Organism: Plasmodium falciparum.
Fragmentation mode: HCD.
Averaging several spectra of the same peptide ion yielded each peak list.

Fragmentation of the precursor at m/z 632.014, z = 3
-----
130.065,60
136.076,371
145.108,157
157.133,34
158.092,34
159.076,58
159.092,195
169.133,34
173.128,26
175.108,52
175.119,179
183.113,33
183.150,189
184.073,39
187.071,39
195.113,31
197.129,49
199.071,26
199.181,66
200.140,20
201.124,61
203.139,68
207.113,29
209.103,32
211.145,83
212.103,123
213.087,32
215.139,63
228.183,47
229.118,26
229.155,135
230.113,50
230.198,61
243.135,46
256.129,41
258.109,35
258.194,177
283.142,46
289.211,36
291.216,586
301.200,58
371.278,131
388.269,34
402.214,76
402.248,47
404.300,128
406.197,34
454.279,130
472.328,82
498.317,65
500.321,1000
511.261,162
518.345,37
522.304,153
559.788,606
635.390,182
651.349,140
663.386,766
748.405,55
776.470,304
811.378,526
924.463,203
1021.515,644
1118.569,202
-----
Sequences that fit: {"[iTRAQ4plex]-IIEYLPPIC[Carbamidomethyl]ESFLR": "99%"}
Modifications: an iTRAQ 4-plex tag on the N-terminus and carbamidomethylation on C9
Residues whose order the peaks leave open: S11-L13
Ion assignments:
m/z 136.08: immonium Y
m/z 145.11: whole tag
m/z 158.09: y1-NH3+
m/z 175.12: y1+
m/z 183.15: int. LP-CO
m/z 195.11: int. PP
m/z 211.15: int. LP
m/z 215.14: int. IE-CO
m/z 230.20: a1+
m/z 243.14: int. IE
m/z 258.19: b1+
m/z 371.28: b2+
m/z 406.20: y6++
m/z 472.33: a3+
m/z 500.32: b3+
m/z 511.26: y8++
m/z 522.30: y4+
m/z 559.79: y9++
m/z 635.39: a4+
m/z 651.35: y5+
m/z 663.39: b4+
m/z 776.47: b5+
m/z 811.38: y6+
m/z 924.46: y7+
m/z 1021.52: y8+
m/z 1118.57: y9+